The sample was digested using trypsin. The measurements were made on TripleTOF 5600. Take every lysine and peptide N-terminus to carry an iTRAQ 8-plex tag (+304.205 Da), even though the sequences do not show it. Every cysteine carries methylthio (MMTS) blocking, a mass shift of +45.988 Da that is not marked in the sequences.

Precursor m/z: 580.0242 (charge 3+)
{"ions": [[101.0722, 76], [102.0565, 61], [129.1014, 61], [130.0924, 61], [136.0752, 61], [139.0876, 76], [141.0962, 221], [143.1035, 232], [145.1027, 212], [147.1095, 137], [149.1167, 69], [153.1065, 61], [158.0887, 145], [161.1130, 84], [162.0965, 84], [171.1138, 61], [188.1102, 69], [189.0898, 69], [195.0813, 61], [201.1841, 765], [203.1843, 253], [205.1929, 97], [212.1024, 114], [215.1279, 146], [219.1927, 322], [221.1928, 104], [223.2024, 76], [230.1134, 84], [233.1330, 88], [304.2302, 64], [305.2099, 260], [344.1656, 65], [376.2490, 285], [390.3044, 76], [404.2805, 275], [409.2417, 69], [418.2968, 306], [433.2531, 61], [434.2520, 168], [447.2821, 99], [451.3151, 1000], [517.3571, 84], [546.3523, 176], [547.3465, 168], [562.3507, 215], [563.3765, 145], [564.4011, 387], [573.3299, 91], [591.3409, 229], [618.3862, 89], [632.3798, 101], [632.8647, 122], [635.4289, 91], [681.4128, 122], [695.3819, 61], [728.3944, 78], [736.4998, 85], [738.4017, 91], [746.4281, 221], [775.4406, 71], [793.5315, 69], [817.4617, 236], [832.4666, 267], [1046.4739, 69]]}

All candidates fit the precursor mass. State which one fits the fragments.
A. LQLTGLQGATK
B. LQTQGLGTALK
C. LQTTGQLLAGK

Best fit: B

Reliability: very strong, 99%
Peak assignments: 212.1024 internal-GTA-H2O, 230.1134 internal-GTA, 305.2099 whole tag, 390.3044 a1, 418.2968 b1, 451.3151 y1, 546.3523 b2, 564.4011 y2, 635.4289 y3, 736.4998 y4, 832.4666 b5